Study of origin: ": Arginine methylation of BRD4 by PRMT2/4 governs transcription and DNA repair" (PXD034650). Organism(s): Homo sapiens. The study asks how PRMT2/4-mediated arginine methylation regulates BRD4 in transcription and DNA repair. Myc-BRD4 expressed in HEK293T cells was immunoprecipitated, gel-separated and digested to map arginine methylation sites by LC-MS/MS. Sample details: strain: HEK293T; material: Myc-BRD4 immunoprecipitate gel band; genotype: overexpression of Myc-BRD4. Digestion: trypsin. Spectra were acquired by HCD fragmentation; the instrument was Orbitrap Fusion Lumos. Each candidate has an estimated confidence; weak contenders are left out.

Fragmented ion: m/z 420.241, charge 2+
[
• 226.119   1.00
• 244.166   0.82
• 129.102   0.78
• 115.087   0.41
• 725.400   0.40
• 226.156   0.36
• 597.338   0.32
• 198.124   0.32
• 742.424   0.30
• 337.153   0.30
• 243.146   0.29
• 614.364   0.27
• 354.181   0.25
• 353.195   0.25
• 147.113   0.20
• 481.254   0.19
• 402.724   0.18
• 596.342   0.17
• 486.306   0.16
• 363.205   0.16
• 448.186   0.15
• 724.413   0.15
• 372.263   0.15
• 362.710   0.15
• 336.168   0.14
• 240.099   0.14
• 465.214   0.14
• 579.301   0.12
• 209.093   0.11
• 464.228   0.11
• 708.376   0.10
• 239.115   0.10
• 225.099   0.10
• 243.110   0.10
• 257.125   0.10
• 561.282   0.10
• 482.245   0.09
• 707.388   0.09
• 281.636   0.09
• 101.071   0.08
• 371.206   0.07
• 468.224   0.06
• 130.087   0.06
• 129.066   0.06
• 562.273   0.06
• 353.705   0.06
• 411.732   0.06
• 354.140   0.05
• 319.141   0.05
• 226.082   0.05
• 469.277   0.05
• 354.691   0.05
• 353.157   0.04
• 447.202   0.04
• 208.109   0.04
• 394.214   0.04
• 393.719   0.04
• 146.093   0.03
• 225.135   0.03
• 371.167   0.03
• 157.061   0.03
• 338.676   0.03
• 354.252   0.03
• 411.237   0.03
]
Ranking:
1. PQQNKPK (99%)
Modifications: none; Theoretical neutral mass: 838.4661 Da; Protein match: Bromodomain-containing protein 4 (BRD4, O60885); Location: 531-537; Taxon: Homo sapiens; Termini: one end was not made by the enzyme
Peak assignments:
[
• 226.119   1.00 "b2"
• 244.166   0.82 "y2"
• 129.102   0.78 "y1-H2O"
• 115.087   0.41 "?"
• 725.400   0.40 "y6-NH3"
• 226.156   0.36 "y2-H2O"
• 597.338   0.32 "y5-NH3"
• 198.124   0.32 "a2"
• 742.424   0.30 "y6"
• 337.153   0.30 "b3-NH3"
• 243.146   0.29 "internal-NK"
• 614.364   0.27 "y5"
• 354.181   0.25 "b3"
• 353.195   0.25 "?"
• 147.113   0.20 "y1"
• 481.254   0.19 "?"
• 402.724   0.18 "?"
• 596.342   0.17 "?"
• 486.306   0.16 "y4"
• 363.205   0.16 "y6-NH3²⁺"
• 448.186   0.15 "?"
• 724.413   0.15 "?"
• 372.263   0.15 "y3"
• 362.710   0.15 "?"
• 336.168   0.14 "b3-H2O"
• 240.099   0.14 "?"
• 465.214   0.14 "?"
• 579.301   0.12 "?"
• 209.093   0.11 "b2-NH3"
• 464.228   0.11 "?"
• 708.376   0.10 "?"
• 239.115   0.10 "?"
• 225.099   0.10 "?"
• 243.110   0.10 "internal-QN"
• 257.125   0.10 "internal-QQ"
• 561.282   0.10 "?"
• 482.245   0.09 "?"
• 707.388   0.09 "?"
• 281.636   0.09 "?"
• 101.071   0.08 "imm. Q"
• 371.206   0.07 "internal-QNK"
• 468.224   0.06 "b4"
• 130.087   0.06 "y1-NH3"
• 129.066   0.06 "?"
• 562.273   0.06 "?"
• 353.705   0.06 "?"
• 411.732   0.06 "precursor-NH3²⁺"
• 354.140   0.05 "?"
• 319.141   0.05 "?"
• 226.082   0.05 "?"
• 469.277   0.05 "y4-NH3"
• 354.691   0.05 "?"
• 353.157   0.04 "?"
• 447.202   0.04 "?"
• 208.109   0.04 "b2-H2O"
• 394.214   0.04 "?"
• 393.719   0.04 "?"
• 146.093   0.03 "?"
• 225.135   0.03 "?"
• 371.167   0.03 "internal-QQN"
• 157.061   0.03 "?"
• 338.676   0.03 "b6-NH3²⁺"
• 354.252   0.03 "y3-H2O"
• 411.237   0.03 "precursor-H2O²⁺"
]